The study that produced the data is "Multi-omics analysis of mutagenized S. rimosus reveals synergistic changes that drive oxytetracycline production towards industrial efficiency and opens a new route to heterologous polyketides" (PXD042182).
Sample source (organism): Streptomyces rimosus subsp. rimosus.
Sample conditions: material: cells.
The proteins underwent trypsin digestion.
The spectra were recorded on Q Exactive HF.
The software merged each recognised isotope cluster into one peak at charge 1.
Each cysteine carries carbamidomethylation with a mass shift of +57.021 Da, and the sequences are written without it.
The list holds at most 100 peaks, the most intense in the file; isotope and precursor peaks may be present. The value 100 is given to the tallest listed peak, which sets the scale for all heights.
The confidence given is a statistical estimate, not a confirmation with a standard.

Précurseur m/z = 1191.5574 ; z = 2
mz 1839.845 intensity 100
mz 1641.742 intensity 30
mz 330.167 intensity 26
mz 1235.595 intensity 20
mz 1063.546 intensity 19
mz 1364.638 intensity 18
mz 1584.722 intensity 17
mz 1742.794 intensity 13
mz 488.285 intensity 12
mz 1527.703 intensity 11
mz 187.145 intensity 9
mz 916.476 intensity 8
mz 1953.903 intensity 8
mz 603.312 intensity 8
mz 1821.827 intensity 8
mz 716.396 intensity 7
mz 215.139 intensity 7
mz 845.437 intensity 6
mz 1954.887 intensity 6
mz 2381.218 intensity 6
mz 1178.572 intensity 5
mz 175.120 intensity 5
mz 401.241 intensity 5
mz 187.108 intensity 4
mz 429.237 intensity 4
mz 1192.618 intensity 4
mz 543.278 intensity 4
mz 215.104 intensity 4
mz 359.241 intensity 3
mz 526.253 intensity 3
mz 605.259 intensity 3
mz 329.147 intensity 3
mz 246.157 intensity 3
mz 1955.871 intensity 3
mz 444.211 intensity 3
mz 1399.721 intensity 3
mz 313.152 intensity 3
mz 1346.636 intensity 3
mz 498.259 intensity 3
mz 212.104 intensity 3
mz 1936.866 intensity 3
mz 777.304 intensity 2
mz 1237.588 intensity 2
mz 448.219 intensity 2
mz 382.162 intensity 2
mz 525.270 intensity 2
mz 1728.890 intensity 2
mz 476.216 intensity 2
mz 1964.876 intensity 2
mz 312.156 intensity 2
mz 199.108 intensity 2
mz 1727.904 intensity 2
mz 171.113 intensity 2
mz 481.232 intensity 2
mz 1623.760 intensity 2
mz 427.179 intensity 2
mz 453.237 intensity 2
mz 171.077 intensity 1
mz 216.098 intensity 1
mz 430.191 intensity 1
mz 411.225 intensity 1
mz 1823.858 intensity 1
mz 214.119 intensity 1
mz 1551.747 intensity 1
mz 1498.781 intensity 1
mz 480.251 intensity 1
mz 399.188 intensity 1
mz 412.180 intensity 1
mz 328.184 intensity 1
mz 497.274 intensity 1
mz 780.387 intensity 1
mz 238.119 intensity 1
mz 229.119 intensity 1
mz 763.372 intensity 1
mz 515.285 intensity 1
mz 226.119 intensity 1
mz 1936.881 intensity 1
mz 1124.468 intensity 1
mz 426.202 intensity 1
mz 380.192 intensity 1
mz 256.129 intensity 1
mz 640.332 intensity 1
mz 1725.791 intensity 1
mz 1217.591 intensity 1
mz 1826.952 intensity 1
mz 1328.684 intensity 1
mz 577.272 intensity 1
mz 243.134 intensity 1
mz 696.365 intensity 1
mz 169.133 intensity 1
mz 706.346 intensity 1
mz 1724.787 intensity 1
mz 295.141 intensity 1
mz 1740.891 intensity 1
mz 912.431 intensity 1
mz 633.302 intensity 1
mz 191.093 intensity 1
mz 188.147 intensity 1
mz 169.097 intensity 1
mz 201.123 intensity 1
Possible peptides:
1) TLDVNPTGGYEGDFAEIDELAR (high)
Elemental formula: C103H156N26O39; Precursor mass error: -0.9 ppm; Matched intensity: 85%; Backbone bonds with an ion: 20 of 21; From protein: SUKH-3 domain containing protein (SRIMR7_26825, A0ABY3Z8G0); Neutral mass: 2381.100 Da
Annotation: 175.12 (y1+) | 246.16 (y2+) | 359.24 (y3+) | 488.29 (y4+) | 603.31 (y5+) | 716.40 (y6+) | 845.44 (y7+) | 916.48 (y8+) | 1063.55 (y9+) | 1178.57 (y10+) | 1235.60 (y11+) | 1364.64 (y12+) | 1527.70 (y13+) | 1584.72 (y14+) | 1641.74 (y15+) | 1742.79 (y16+) | 1839.85 (y17+) | 1953.90 (y18+) | 215.14 (b2+) | 330.17 (b3+) | 429.24 (b4+) | 543.28 (b5+) | 640.33 (b6+) | 1217.59 (y11-H2O+) | 1346.64 (y12-H2O+) | 1724.79 (y16-H2O+) | 1821.83 (y17-H2O+) | 1936.87 (y18-NH3+) | 312.16 (b3-H2O+) | 411.23 (b4-H2O+) | 525.27 (b5-H2O+) | 526.25 (b5-NH3+) | 780.39 (b8-H2O+) | 187.15 (a2+) | 401.24 (a4+) | 515.29 (a5+) | 171.11 (int. PT-CO) | 187.11 (int. DV-CO) | 199.11 (int. PT) | 201.12 (int. LD-CO) | 212.10 (int. NP) | 214.12 (int. VN) | 215.10 (int. DV) | 216.10 (int. TGG) | 229.12 (int. LD) | 238.12 (int. PTG-H2O) | 243.13 (int. EI) | 256.13 (int. PTG) | 295.14 (int. NPT-H2O) | 313.15 (int. NPT) | 329.15 (int. DVN) | 426.20 (int. DVNP) | 476.22 (int. PTGGY) | 605.26 (int. PTGGYE) | 188.15 (a2+ M+1) | 1725.79 (y16-H2O+ M+1)